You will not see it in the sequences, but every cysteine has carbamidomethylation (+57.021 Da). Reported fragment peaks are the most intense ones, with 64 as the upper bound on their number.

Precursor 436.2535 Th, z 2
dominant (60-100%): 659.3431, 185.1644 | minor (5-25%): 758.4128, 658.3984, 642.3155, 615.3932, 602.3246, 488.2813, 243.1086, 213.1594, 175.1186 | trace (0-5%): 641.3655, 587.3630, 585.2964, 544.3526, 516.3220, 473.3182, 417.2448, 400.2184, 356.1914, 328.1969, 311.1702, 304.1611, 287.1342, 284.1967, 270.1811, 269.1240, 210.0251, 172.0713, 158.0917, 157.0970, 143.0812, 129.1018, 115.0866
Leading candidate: LVGNAIER - confident
Chemical formula: C37H66N12O12 | Intensity explained: 86% | Bond coverage: 7 of 7 | Protein: Band 7 protein (SEA0026, Q54705) | Species: Synechococcus elongatus | Precursor neutral mass: 870.492 Da | Stretches of unproven order: none
Marked peaks: int VG-CO 129.1018; int VG 157.0970; y1-NH3 158.0917; int GN 172.0713; y1 175.1186; a2 185.1644; b2 213.1594; int GNA 243.1086; b3 270.1811; y2-NH3 287.1342; y2 304.1611; int GNAI 356.1914; y3-NH3 400.2184; y3 417.2448; y4 488.2813; y5-NH3 585.2964; y5 602.3246; y6-NH3 642.3155; y6 659.3431; y7 758.4128

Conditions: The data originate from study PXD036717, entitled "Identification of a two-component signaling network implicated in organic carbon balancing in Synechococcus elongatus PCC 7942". The sample comes from Synechococcus elongatus PCC 7942 = FACHB-805. The sample: strain: PCC 7942; material: cells; genotype: sucrose export strain (CscB-SPS); extract: streptavidin-enriched biotinylated proteins; comparison: ManS-APEX2 bait versus parent strain without fusion. Cleavage enzyme: trypsin. Acquisition was done on Q Exactive. The software merged each recognised isotope cluster into one peak at charge 1.